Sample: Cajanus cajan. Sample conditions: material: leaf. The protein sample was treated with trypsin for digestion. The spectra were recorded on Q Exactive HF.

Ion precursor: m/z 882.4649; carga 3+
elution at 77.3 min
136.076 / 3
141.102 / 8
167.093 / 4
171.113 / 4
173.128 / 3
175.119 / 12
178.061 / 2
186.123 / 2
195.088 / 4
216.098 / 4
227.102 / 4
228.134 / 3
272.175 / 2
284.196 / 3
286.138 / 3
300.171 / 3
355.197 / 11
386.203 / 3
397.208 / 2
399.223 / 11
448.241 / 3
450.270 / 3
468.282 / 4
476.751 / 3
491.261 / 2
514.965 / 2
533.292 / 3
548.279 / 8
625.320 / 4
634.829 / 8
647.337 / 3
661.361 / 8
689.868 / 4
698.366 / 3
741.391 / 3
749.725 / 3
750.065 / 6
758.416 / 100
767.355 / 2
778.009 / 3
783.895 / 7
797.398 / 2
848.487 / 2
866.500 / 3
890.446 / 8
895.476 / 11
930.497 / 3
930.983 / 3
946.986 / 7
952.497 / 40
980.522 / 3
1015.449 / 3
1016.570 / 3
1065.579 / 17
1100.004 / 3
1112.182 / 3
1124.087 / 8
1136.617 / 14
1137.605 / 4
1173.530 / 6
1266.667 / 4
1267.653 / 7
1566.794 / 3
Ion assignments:
- y1 +R, 175.119
- y5, 491.261
- y6 +G, 548.279
- y7 +L, 661.361
- y8 +P, 758.416
- y9 +H, 895.476
- y9++, 448.241
- y10 +G, 952.497
- y10++, 476.751
- y11 +I, 1065.579
- y11++, 533.292
- y12 +A, 1136.617
- y13 +M, 1267.653
- y15++ +GA, 698.366
- y17 +NG, 1566.794
- y17++, 783.895
- y19++ +NV, 890.446
- y20++ +I, 946.986
- y23++ +PEK, 1124.087
- y26++ +GLD, 1266.667
- b2 +LG, 171.113
- b3 +L, 284.196
- b4 +D, 399.223
- b6 +PE, 625.320
- b8 +KI, 866.500
- b14++, 689.868
- y8-NH3, 741.391
- b8-H2O, 848.487
- GH-CO internal, 167.093
- GH internal, 195.088
- PE internal, 227.102
- IN internal, 228.134
- GLD internal, 286.138
- PEK internal, 355.197
- PEKI internal, 468.282
Peptide: LGLDPEKINVNGGAMAIGHPLGSTGAR
Certainty: high, 99%
Formula: C113H189N35O36S
Monoisotopic mass: 2644.3755 Da
Precursor mass error: -1.0 ppm
Cleavages seen: 19 of 26
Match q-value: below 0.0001
Protein: acetyl-CoA C-acyltransferase (KK1_027377, A0A151S7N8)
Residues: 372-398
Taxon: Cajanus cajan
Order taken from the database: P5-E6, N9-V10, N11-G12, G13-A14, S23-A26